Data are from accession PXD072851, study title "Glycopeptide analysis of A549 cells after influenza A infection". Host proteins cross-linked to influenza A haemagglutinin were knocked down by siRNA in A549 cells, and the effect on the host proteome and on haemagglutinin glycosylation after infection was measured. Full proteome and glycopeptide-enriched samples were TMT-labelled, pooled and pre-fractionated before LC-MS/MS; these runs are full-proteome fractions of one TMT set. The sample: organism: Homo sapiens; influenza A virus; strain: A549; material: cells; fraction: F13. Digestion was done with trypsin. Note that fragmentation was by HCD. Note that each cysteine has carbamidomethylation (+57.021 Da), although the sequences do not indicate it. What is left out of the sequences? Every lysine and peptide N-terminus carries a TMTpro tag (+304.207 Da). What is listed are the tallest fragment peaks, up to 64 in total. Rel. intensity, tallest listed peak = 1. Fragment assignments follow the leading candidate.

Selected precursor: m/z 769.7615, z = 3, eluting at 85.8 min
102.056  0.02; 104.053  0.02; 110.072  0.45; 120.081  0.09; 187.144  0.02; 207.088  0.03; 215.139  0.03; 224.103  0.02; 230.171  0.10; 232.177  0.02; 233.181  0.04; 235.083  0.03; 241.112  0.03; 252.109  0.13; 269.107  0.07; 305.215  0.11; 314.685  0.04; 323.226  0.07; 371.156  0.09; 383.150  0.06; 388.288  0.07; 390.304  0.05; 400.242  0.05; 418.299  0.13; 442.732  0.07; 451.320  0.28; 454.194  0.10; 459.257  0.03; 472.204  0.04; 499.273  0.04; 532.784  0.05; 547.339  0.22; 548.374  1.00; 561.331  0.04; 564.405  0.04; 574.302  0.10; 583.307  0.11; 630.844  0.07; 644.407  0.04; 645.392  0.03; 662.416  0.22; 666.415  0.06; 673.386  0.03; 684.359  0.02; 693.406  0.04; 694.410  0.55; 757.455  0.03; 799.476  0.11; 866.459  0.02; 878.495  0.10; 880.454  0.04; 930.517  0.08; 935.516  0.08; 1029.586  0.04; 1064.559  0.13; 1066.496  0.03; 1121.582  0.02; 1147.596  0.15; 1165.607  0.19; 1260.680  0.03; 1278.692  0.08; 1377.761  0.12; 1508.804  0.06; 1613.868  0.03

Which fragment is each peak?
102.06 = immonium E; 104.05 = immonium M; 110.07 = immonium H; 120.08 = immonium F; 187.14 = internal TI-CO; 215.14 = internal TI; 241.11 = internal MH-CO; 252.11 = internal HN; 269.11 = internal MH; 305.22 = whole tag; 371.16 = internal PSGE; 383.15 = internal MHN; 390.30 = a1; 400.24 = y4++; 418.30 = b1; 451.32 = y1; 472.20 = internal PSGET; 547.34 = b2; 548.37 = y2; 644.41 = y3-H2O; 645.39 = y3-NH3; 662.42 = y3; 666.42 = a3; 694.41 = b3; 799.48 = y4; 878.50 = b5; 880.45 = b13++; 930.52 = y5; 935.52 = b6; 1029.59 = y6; 1064.56 = b7; 1147.60 = b8-H2O; 1165.61 = b8; 1260.68 = b9-H2O; 1278.69 = b9; 1377.76 = b10; 1508.80 = b11; 1613.87 = y12

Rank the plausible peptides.
LEFPSGETIVMHNPK, high, 99%

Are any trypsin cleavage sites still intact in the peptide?
None.